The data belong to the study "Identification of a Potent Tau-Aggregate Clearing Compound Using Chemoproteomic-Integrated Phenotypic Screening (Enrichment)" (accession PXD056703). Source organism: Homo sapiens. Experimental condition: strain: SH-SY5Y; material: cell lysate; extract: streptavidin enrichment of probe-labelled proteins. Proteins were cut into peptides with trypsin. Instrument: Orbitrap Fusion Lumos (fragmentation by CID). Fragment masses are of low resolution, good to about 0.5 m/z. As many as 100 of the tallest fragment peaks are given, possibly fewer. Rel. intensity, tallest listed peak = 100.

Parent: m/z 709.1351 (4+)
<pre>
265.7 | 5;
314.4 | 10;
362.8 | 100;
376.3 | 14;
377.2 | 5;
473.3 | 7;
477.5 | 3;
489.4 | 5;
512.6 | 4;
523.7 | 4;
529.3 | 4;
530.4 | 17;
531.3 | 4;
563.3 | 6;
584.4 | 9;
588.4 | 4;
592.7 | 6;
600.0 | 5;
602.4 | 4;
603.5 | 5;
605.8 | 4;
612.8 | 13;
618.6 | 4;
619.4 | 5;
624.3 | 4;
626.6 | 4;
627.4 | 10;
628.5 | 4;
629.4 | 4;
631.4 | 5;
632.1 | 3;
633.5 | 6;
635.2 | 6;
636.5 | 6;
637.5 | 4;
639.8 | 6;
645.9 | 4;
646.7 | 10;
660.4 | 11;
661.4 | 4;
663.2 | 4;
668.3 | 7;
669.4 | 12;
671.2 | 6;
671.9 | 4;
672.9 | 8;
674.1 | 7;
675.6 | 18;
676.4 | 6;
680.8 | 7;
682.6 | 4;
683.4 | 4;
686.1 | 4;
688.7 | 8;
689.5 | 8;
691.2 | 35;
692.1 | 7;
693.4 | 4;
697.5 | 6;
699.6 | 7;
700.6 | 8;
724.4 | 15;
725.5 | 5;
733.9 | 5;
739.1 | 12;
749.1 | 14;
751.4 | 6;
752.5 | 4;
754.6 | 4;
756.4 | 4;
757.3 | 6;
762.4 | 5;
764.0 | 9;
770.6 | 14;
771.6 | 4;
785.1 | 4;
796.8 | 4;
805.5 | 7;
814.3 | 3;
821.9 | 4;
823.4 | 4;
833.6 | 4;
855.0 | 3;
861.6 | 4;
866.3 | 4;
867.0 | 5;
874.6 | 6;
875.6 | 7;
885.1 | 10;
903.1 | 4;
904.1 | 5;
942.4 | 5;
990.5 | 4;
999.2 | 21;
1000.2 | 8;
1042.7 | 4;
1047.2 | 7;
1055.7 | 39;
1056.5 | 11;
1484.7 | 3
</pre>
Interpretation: QEGLDGGLPEEVLFGNLDLLPPPGK[TMT6plex]
Certainty: 0.99
Modified residues: a TMT 6/10/11-plex tag on K25; Share of listed intensity explained: 43%; Bond coverage: 11 of 24; From protein: Cell cycle and apoptosis regulator protein 2 (CCAR2, Q8N163); Residues the ladder does not order: Q1-L8, P9-E11, G15-L17, D18-L19, P23-G24
Interpreted peaks:
  376.3 y1
  530.4 y3
  627.4 y4
  314.4 y4^2+
  724.4 y5
  362.8 y5^2+
  675.6 y11^2+
  749.1 y12^2+
  805.5 y13^2+
  855.0 y14^2+
  770.6 b8
  612.8 b12^2+
  669.4 b13^2+
  1484.7 b14
  885.1 b17^2+
  999.2 b19^2+
  1055.7 b20^2+
  660.4 b13-18^2+
  531.3 y3 M+1
  628.5 y4 M+1
  725.5 y5 M+1